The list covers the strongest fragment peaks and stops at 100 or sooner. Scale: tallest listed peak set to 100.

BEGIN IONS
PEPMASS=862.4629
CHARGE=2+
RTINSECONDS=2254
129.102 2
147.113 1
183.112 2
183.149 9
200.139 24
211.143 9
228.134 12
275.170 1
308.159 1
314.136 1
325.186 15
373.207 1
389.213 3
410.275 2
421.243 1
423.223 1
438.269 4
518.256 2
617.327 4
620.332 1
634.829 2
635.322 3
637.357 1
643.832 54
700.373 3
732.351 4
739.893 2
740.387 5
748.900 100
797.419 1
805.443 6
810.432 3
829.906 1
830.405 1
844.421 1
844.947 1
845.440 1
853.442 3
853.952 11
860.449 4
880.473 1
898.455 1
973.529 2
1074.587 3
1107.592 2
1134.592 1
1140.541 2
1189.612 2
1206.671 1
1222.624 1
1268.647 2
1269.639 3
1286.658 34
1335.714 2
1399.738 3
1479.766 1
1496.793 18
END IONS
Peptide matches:
#1 NLPLPDTIKDVENQK: almost certain
Chemical formula: C75H126N20O26
Calculated mass: 1722.9152 Da
Share of listed intensity explained: 93%
Bonds covered: 14 of 14
Fragment matches:
  129.102 y1-H2O
  147.113 y1
  183.149 int LP-CO
  200.139 a2
  211.143 int LP
  228.134 b2
  275.170 y2
  308.159 b3-NH3
  314.136 int PDT
  325.186 b3
  389.213 y3
  410.275 a4
  421.243 b4-NH3
  423.223 int PLPD
  438.269 b4
  518.256 y4
  617.327 y5
  634.829 y11-H2O++
  635.322 y11-NH3++
  637.357 int PLPDTI
  643.832 y11++
  700.373 y12++
  732.351 y6
  739.893 y13-H2O++
  740.387 y13-NH3++
  748.900 y13++
  805.443 y14++
  853.952 precursor-NH3++
  860.449 y7
  973.529 y8
  1074.587 y9
  1189.612 y10
  1206.671 b11
  1268.647 y11-H2O
  1269.639 y11-NH3
  1286.658 y11
  1335.714 b12
  1399.738 y12
  1479.766 y13-NH3
  1496.793 y13

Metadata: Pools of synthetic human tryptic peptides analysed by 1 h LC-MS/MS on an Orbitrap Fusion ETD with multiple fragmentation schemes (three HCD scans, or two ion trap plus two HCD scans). These are HCD spectra. The peptides are synthetic standards.